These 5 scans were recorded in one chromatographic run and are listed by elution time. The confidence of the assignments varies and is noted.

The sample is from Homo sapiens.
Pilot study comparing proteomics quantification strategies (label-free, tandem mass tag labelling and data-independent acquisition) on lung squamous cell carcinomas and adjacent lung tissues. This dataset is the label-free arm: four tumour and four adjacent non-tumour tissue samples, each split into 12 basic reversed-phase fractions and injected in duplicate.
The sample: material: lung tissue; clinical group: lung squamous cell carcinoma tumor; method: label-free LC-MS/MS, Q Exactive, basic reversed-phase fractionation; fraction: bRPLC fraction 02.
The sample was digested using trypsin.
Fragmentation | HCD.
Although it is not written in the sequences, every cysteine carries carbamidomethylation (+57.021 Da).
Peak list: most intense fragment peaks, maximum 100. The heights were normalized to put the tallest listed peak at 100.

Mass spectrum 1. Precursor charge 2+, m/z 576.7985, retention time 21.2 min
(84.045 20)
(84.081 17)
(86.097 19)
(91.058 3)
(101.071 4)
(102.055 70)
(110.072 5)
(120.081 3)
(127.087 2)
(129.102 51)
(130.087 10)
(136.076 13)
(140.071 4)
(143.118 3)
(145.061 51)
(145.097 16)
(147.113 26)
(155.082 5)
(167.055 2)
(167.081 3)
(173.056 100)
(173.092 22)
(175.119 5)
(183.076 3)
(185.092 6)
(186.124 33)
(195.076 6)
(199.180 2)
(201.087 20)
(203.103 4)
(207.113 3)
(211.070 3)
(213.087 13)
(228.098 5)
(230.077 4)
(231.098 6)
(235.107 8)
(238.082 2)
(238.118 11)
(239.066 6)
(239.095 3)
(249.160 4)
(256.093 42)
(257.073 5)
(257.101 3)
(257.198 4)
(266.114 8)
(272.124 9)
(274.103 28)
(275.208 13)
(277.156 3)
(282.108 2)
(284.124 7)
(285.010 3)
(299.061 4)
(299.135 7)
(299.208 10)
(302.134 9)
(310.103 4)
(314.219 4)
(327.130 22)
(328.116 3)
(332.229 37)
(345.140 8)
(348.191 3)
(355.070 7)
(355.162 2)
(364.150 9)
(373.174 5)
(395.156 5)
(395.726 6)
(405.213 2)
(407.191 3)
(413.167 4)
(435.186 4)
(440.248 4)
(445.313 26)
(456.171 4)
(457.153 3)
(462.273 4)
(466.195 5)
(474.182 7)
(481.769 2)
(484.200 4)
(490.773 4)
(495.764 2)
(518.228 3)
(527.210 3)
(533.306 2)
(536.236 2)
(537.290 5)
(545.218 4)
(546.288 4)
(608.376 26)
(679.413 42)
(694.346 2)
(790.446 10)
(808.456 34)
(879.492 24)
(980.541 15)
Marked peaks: 147.113 y1, 275.208 y2, 332.229 y3, 445.313 y4, 608.376 y5, 679.413 y6, 808.456 y7, 879.492 y8, 440.248 y8^2+, 980.541 y9, 490.773 y9^2+, 173.056 b1, 274.103 b2, 345.140 b3, 474.182 b4, 545.218 b5, 129.102 y1-H2O, 130.087 y1-NH3, 257.198 y2-H2O, 314.219 y3-H2O, 790.446 y7-H2O, 395.726 y7-H2O^2+, 481.769 y9-H2O^2+, 256.093 b2-H2O, 327.130 b3-H2O, 456.171 b4-H2O, 527.210 b5-H2O, 145.061 a1, 145.097 int(TA-CO), 155.082 int(TA-H2O), 173.092 int(TA), 183.076 int(AE-H2O), 186.124 int(GK), 201.087 int(AE), 207.113 int(AY-CO), 235.107 int(AY), 249.160 int(YL-CO), 272.124 int(AEA), 277.156 int(YL), 284.124 int(TAE-H2O), 299.208 int(LGK), 302.134 int(TAE), 348.191 int(AYL), 364.150 int(EAY), 373.174 int(TAEA), 405.213 int(AYLG), 435.186 int(AEAY), 462.273 int(YLGK), 84.045 immonium E-H2O, 84.081 immonium K-NH3, 86.097 immonium L/I, 102.055 immonium E, 136.076 immonium Y
Possible peptides:
1. [+43.0058]-ETAEAYLGKK 99%
Calculated monoisotopic mass: 1151.5823 Da
Precursor mass error: +0.2 ppm
Bonds covered: 9 of 9
Neutral mass: 1151.582 Da

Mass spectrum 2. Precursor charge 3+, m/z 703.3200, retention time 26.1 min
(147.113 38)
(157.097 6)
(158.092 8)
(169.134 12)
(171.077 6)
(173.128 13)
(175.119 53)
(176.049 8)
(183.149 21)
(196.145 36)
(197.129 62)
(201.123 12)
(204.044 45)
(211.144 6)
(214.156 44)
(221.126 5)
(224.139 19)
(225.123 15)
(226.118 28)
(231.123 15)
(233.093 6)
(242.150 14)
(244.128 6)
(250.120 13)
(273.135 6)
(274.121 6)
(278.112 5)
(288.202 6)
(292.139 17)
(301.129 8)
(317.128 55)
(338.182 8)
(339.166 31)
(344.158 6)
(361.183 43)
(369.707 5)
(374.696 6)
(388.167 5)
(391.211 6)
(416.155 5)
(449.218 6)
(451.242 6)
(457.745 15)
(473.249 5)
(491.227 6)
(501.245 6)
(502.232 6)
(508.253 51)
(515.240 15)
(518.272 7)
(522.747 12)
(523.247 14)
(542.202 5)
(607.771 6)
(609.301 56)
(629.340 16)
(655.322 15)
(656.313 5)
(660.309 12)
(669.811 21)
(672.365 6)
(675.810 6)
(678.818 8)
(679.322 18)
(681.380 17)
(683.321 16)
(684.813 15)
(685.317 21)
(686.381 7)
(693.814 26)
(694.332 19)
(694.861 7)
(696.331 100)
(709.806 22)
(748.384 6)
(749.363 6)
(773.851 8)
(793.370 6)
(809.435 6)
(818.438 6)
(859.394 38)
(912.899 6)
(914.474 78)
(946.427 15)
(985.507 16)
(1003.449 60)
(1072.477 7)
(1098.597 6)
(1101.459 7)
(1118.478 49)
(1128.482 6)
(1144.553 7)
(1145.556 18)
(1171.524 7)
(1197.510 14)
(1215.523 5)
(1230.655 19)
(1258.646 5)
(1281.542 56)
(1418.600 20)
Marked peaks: 175.119 y1, 361.183 y3, 508.253 y4, 609.301 y5, 696.331 y6, 859.394 y7, 946.427 y8, 1003.449 y9, 502.232 y9^2+, 1118.478 y10, 1281.542 y11, 1418.600 y12, 709.806 y12^2+, 242.150 b2, 158.092 y1-NH3, 344.158 y3-NH3, 491.227 y4-NH3, 1101.459 y10-NH3, 224.139 b2-H2O, 225.123 b2-NH3, 338.182 b3-H2O, 339.166 b3-NH3, 501.245 b4-H2O, 214.156 a2, 250.120 int(NY-CO), 273.135 int(HY-CO), 278.112 int(NY), 301.129 int(HY), 416.155 int(HYD), 449.218 int(NYK[+43.0058])
Possible peptides:
1. QLNYK[+43.0058]HYDGSYSTFGER 98%
Calculated monoisotopic mass: 2106.9395 Da
Precursor mass error: -0.6 ppm
Bonds covered: 12 of 16
Neutral mass: 2106.938 Da

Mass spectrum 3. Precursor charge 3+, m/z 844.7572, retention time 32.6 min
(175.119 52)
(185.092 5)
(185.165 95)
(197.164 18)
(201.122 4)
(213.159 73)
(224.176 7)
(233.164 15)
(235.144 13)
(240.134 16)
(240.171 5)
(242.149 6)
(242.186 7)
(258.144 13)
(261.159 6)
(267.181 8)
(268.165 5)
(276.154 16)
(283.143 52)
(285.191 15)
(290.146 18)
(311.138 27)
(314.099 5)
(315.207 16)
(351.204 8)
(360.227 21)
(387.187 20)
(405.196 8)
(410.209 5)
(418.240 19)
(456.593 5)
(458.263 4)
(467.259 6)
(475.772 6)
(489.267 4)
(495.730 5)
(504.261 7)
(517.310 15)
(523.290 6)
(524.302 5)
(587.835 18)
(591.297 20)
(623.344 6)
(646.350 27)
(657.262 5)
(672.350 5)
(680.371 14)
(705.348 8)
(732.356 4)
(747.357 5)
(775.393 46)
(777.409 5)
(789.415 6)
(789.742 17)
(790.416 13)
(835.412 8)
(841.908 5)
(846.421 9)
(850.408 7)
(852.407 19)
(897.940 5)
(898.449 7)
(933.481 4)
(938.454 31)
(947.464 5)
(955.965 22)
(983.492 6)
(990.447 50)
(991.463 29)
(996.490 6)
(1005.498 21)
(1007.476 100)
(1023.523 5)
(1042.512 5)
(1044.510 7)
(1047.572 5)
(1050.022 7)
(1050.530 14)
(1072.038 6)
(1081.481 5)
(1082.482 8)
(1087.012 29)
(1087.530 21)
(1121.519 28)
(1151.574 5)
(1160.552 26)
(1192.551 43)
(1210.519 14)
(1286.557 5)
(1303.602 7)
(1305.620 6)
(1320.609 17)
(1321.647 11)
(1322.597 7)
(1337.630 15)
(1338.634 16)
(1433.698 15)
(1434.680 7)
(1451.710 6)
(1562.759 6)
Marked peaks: 276.154 y2, 405.196 y3, 504.261 y4, 591.297 y5, 705.348 y6, 852.407 y7, 1081.481 y9, 1210.519 y10, 1338.634 y11, 1451.710 y12, 790.416 y13^2+, 898.449 y15^2+, 955.965 y16^2+, 1005.498 y17^2+, 1087.012 y18^2+, 1160.552 y19^2+, 213.159 b2, 360.227 b3, 523.290 b4, 258.144 y2-H2O, 387.187 y3-H2O, 1320.609 y11-H2O, 1433.698 y12-H2O, 1434.680 y12-NH3, 1562.759 y13-NH3, 846.421 y14-NH3^2+, 996.490 y17-H2O^2+, 185.165 a2, 410.209 int(FYV), 458.263 int(SEKL)
Possible peptides:
1. VLFYVDSEKLKQ[+0.9840]NDFNSVEEK 95%
Calculated monoisotopic mass: 2531.2432 Da
Precursor mass error: +2.6 ppm
Bonds covered: 16 of 20
Neutral mass: 2531.250 Da

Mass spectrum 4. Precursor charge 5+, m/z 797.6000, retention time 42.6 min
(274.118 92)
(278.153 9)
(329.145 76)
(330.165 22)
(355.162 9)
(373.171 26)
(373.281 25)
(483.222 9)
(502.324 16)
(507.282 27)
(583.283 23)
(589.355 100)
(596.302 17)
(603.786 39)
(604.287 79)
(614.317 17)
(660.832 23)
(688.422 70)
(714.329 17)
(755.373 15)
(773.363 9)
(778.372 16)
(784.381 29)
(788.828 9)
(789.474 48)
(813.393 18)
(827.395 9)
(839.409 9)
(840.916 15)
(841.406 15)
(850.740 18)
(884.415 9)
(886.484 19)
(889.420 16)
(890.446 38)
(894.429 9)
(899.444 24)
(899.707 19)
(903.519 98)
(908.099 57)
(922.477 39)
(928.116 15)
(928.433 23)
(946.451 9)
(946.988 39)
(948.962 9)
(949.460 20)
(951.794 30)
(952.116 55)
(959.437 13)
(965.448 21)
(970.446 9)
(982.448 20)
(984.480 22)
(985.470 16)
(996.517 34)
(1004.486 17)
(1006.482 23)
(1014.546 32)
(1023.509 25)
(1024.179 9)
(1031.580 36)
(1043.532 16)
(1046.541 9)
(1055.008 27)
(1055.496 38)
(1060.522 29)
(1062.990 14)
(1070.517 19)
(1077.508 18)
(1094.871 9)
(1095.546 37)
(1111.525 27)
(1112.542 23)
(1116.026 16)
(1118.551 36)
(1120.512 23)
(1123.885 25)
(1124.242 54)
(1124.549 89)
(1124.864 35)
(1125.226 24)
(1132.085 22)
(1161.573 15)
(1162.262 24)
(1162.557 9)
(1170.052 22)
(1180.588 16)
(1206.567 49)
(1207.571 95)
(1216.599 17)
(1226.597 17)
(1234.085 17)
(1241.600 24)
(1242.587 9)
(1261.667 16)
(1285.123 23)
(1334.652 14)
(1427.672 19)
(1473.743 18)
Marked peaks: 373.281 y3, 502.324 y4, 589.355 y5, 688.422 y6, 789.474 y7, 903.519 y8, 1031.580 y9, 1261.667 y11, 1473.743 y13, 922.477 y16^2+, 1180.588 y20^2+, 1094.871 y29^3+, 1123.885 y30^3+, 1161.573 y31^3+, 373.171 b4, 614.317 b6, 1070.517 b20^2+, 908.099 b25^3+, 951.794 b26^3+, 886.484 y8-NH3, 1014.546 y9-NH3, 507.282 y9-H2O^2+, 1207.571 y21-NH3^2+, 355.162 b4-H2O, 483.222 b5-H2O, 596.302 b6-H2O, 1004.486 b19-NH3^2+, 1111.525 b21-NH3^2+, 329.145 int(AEQ), 330.165 int(SEL)
Possible peptides:
1. ATAEQISSQTGNKVHAIQCDVRDPDMVQNTVSELIK with an M+1 precursor 75%
2. ATAEQISSQTGNKVHAIQ[+0.9840]CDVRDPDMVQNTVSELIK 15%
Neutral mass: 3982.964 Da (M+1 peak)

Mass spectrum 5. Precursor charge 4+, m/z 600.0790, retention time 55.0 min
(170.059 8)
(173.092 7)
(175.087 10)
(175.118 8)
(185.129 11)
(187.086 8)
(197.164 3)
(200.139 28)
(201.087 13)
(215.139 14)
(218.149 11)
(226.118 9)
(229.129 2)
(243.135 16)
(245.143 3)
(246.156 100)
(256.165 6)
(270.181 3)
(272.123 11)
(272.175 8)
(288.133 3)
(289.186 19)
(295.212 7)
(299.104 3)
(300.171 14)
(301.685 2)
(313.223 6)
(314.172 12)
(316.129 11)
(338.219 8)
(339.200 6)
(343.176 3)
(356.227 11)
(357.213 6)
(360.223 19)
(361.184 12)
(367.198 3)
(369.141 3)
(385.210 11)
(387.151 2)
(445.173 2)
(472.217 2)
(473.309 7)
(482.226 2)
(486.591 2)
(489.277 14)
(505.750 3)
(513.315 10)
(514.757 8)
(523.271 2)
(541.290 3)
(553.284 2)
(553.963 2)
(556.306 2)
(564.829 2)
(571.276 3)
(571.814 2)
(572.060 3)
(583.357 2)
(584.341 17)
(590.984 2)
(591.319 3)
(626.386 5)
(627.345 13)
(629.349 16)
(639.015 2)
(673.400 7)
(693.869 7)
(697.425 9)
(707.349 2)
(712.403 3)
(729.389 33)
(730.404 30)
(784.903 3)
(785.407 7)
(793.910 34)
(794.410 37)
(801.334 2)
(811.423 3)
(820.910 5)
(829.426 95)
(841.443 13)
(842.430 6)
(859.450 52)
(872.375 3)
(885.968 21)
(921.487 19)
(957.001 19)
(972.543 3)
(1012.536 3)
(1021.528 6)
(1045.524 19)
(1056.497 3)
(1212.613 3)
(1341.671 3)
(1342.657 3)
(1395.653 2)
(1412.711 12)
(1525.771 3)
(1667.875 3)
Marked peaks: 175.118 y1, 246.156 y2, 361.184 y3, 489.277 y4, 245.143 y4^2+, 301.685 y5^2+, 673.400 y6, 972.543 y9, 564.829 y10^2+, 629.349 y11^2+, 693.869 y12^2+, 729.389 y13^2+, 486.591 y13^3+, 793.910 y14^2+, 829.426 y15^2+, 553.284 y15^3+, 885.968 y16^2+, 590.984 y16^3+, 921.487 y17^2+, 957.001 y18^2+, 1021.528 y19^2+, 356.227 b3, 243.135 b4^2+, 556.306 b5, 627.345 b6, 314.172 b6^2+, 229.129 y2-NH3, 343.176 y3-H2O, 584.341 y5-H2O, 784.903 y14-H2O^2+, 785.407 y14-NH3^2+, 820.910 y15-NH3^2+, 1012.536 y19-H2O^2+, 226.118 b2-NH3, 338.219 b3-H2O, 339.200 b3-NH3, 173.092 int(EA-CO), 185.129 int(AI), 201.087 int(EA), 256.165 int(AAI), 272.123 int(EAA), 313.223 int(ALK), 357.213 int(LKD), 385.210 int(LEAA), 472.217 int(EERG), 591.319 y16^3+ isotope, 794.410 y14^2+ isotope
Possible peptides:
1. [+43.0058]-AKLEAAIAEAEERGELALKDAR 90%
Calculated monoisotopic mass: 2396.2660 Da
Precursor mass error: +8.7 ppm
Bonds covered: 17 of 21
Neutral mass: 2396.287 Da